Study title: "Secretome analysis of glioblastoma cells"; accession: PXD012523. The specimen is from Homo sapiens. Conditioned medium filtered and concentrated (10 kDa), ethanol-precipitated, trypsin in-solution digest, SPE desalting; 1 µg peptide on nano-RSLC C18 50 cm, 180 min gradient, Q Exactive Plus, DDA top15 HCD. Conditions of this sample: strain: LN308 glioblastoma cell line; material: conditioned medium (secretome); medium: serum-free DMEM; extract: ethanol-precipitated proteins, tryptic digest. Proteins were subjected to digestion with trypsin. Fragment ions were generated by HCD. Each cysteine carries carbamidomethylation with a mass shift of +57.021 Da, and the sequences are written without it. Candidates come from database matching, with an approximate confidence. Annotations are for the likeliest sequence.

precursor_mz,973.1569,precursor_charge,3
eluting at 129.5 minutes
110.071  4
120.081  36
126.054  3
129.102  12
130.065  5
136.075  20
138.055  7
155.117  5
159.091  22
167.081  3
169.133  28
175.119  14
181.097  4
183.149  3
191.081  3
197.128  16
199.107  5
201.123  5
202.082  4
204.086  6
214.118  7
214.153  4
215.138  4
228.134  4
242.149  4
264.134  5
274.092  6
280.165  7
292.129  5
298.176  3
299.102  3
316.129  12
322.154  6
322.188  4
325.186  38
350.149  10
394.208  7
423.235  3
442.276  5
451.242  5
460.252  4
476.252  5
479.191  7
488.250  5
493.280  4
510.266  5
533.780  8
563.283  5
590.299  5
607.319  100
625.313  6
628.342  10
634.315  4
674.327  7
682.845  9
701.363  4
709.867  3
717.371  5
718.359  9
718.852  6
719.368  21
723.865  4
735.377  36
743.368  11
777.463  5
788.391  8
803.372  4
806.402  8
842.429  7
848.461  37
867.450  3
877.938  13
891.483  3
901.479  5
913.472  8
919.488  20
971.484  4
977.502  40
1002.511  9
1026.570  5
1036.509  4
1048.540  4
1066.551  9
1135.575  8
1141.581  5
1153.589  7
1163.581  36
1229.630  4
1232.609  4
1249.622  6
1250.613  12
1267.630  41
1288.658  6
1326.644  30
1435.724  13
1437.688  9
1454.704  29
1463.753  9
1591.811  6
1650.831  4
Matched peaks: 175.119 is y1 +R; 322.188 is y2 +F; 423.235 is y3 +T; 510.266 is y4 +S; 607.319 is y5 +P; 735.377 is y6 +Q; 848.461 is y7 +I; 977.502 is y8 +E; 1163.581 is y9 +W; 1326.644 is y10 +Y; 1454.704 is y11 +Q; 1650.831 is y13 +PV; 155.117 is b1 +[Delta:H(2)C(2)]-K; 476.252 is b4 +ASY; 563.283 is b5 +S; 719.368 is b7 +GV; 806.402 is b8 +S; 919.488 is b9 +L; 460.252 is b9(2+); 1066.551 is b10 +F; 533.780 is b10(2+); 1153.589 is b11 +S; 1267.630 is b12 +N; 634.315 is b12(2+); 682.845 is b13(2+) +P; 1463.753 is b14 +V; 1591.811 is b15 +Q; 877.938 is b16(2+) +Y; 590.299 is y5-NH3; 717.371 is y6-H2O; 718.359 is y6-NH3; 1437.688 is y11-NH3; 718.852 is y11-H2O(2+); 701.363 is b7-H2O; 788.391 is b8-H2O; 901.479 is b9-H2O; 451.242 is b9-H2O(2+); 1048.540 is b10-H2O; 1135.575 is b11-H2O; 1249.622 is b12-H2O; 1250.613 is b12-NH3; 625.313 is b12-H2O(2+); 674.327 is b13-NH3(2+); 723.865 is b14-NH3(2+); 169.133 is int. PV-CO; 197.128 is int. PV; 201.123 is int. SL; 202.082 is int. SN; 214.153 is int. IQ-CO; 228.134 is int. VQ; 242.149 is int. IQ; 264.134 is int. QY-CO; 292.129 is int. QY; 316.129 is int. WE; 322.154 is int. YW-CO; 325.186 is int. PVQ; 350.149 is int. YW; 479.191 is int. YWE; 488.250 is int. PVQY; 803.372 is int. PVQYWE; 120.081 is imm(F); 136.075 is imm(Y); 159.091 is imm(W)
First choice: [Delta:H(2)C(2)]-KASYSGVSLFSNPVQYWEIQPSTFR
Probability: 0.35
Measured neutral mass: 2916.449 Da